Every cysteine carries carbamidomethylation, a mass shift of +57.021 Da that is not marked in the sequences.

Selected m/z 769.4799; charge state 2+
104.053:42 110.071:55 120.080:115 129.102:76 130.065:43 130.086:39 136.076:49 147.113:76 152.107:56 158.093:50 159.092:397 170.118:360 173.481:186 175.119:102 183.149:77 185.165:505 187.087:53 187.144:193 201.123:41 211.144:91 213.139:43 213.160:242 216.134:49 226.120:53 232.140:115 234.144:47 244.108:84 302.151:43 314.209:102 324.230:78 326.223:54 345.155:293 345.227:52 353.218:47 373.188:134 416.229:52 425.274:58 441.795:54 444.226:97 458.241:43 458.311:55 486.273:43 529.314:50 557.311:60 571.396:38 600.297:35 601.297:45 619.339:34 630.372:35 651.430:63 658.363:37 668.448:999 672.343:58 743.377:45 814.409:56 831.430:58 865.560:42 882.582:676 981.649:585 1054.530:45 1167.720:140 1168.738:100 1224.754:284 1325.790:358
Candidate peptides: {"LVTGWVK[+86.0368]PIIIGR": "good, 90%"}
Precursor error: +3.9 ppm | Share of listed intensity explained: 70% | Backbone bonds with an ion: 11 of 12 | Species: Mus musculus | Order taken from the database: L1-V2
Explained peaks: 668.448 = y6 | 882.582 = y7 | 981.649 = y8 | 185.165 = a2 | 159.092 = immonium W | 1325.790 = y11 | 345.155 = internal TGW | 1224.754 = y10 | 213.160 = b2 | 1167.720 = y9 | 232.140 = y2 | 314.209 = b3 | 175.119 = y1 | 444.226 = internal VTGW | 211.144 = internal PI | 244.108 = internal GW | 324.230 = internal PII | 183.149 = internal PI-CO | 651.430 = y6-NH3 | 557.311 = b5 | 458.311 = y4 | 441.795 = y7^2 | 345.227 = y3 | 158.093 = y1-NH3 | 529.314 = a5 | 353.218 = b4-H2O | 865.560 = y7-NH3 | 201.123 = internal VT | 571.396 = y5

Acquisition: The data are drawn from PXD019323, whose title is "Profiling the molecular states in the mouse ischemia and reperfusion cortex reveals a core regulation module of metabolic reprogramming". Species: Mus musculus. The protease used was trypsin. Instrument used: Q Exactive Plus. Fragmentation used: HCD.